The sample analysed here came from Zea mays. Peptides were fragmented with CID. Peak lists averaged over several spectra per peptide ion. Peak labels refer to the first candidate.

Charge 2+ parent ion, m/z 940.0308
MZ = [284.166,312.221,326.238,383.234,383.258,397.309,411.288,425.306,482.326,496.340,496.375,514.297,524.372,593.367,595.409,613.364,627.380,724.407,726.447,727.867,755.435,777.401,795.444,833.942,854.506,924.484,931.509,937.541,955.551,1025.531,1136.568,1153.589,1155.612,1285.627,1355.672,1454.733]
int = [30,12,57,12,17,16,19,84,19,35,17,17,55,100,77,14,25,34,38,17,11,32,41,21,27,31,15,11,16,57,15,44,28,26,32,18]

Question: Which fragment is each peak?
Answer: y2 +HK 284.166, y3 +V 383.234, y5 +PL 593.367, y6 +M 724.407, y7 +A 795.444, y8 +E 924.484, y9 +T 1025.531, y10 +Q 1153.589, y12 +AM 1355.672, y13 +V 1454.733, y13^2+ 727.867, y14^2+ +V 777.401, y15^2+ +I 833.942, b3 +VLI 326.238, b4 +V 425.306, b5 +V 524.372, b6 +A 595.409, b7 +M 726.447, b8 +Q 854.506, b9 +T 955.551, y10-17 1136.568, b9-18 937.541, a4 397.309, a5 496.375, precursor-17^2+ 931.509, int. IVV 312.221, int. IVVA 383.258

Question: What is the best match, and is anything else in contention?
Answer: VLIVVAMQTEAMPLVHK (0.99)

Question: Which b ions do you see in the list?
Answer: b3, b4, b5, b6, b7, b8 and b9.

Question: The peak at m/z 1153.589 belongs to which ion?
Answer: Ion y10 is the peak at m/z 1153.589: the last 10 residues (QTEAMPLVHK), charge 1+.

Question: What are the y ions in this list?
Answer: y2, y3, y5, y6, y7, y8, y9, y10, y12, y13, y14 and y15.